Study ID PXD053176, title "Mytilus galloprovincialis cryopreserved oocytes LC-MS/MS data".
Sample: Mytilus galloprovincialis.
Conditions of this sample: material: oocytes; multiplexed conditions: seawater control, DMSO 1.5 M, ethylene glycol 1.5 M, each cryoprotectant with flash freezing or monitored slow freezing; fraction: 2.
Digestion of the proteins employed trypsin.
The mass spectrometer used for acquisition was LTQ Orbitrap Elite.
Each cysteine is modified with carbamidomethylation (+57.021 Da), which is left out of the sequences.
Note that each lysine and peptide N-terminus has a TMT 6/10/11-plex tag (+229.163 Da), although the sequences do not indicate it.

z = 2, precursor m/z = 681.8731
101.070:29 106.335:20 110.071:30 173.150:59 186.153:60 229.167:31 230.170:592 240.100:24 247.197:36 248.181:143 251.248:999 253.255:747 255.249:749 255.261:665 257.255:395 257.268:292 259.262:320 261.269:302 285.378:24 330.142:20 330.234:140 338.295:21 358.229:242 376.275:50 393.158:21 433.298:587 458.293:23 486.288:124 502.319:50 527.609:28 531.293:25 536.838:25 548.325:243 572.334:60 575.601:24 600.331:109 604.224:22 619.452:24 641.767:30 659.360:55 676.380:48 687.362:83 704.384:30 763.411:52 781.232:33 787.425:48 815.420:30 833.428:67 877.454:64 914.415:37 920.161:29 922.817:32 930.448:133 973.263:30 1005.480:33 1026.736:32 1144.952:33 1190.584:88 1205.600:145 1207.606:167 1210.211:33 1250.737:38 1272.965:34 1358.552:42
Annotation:
  376.275 y1
  433.298 y2
  548.325 y3
  676.380 y4
  763.411 y5
  877.454 y6
  358.229 b1
  486.288 b2
  600.331 b3
  687.362 b4
  815.420 b5
  930.448 b6
  531.293 y3-NH3
  659.360 y4-NH3
  330.234 a1
  458.293 a2
  572.334 a3
  787.425 a5
  330.142 int. QNS
  101.070 immonium Q
  230.170 tag ion
Suggested sequence: QQNSQN[Deamidated]GK (0.99)
Modifications: deamidation on N6
Formula: C50[13C]8H97N15[15N]2O20
Theoretical neutral mass: 1361.7305 Da
Precursor error: +0.9 ppm
From protein: Vitellogenin domain-containing protein (MGAL_10B060088, A0A8B6F476)
Location: 1863-1870
Neutral mass: 1361.732 Da